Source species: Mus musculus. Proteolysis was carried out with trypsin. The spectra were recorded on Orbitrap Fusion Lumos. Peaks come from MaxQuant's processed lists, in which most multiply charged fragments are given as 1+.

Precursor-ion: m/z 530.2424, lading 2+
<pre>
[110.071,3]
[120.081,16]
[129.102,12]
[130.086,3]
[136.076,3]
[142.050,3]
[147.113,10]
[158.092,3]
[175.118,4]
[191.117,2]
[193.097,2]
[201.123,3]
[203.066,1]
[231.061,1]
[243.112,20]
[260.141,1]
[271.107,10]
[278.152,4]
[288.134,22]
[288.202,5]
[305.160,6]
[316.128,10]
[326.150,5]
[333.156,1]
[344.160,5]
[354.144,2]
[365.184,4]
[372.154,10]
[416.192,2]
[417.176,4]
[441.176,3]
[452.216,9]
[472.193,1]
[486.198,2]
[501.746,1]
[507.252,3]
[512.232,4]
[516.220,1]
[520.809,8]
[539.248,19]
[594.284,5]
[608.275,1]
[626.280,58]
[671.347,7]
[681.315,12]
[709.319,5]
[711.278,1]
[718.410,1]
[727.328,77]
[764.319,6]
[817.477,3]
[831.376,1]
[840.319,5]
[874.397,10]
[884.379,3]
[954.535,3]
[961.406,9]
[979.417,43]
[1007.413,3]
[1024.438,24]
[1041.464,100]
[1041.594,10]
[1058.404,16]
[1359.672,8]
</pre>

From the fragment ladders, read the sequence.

A neutral mass of 1058.470 Da follows from the precursor at m/z 530.2424 with charge 2+.

Reading from the C-terminal end, the y series starts at water plus a proton (19.018):
y1 147.113: +128.095 = K
y2 278.152: +131.039 = M
y3 365.184: +87.032 = S
y4 452.216: +87.032 = S
y5 539.248: +87.032 = S
y6 626.280: +87.032 = S
y7 727.328: +101.048 = T
y8 874.397: +147.069 = F
Difference between MH+ and the last y ion: 185.08 = Q with the terminal +57.02

The matched peptide reads [Carbamidomethyl]-QFTSSSSMK and has a calculated mass of 1058.470 Da.

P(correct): 85%
Assignments: 147.113 = y1, 278.152 = y2, 365.184 = y3, 452.216 = y4, 539.248 = y5, 626.280 = y6, 727.328 = y7, 874.397 = y8, 333.156 = b2, 129.102 = y1-H2O, 130.086 = y1-NH3, 260.141 = y2-H2O, 709.319 = y7-H2O, 316.128 = b2-NH3, 416.192 = b3-H2O, 417.176 = b3-NH3, 764.319 = b7-H2O, 158.092 = a1, 305.160 = a2, 120.081 = immonium F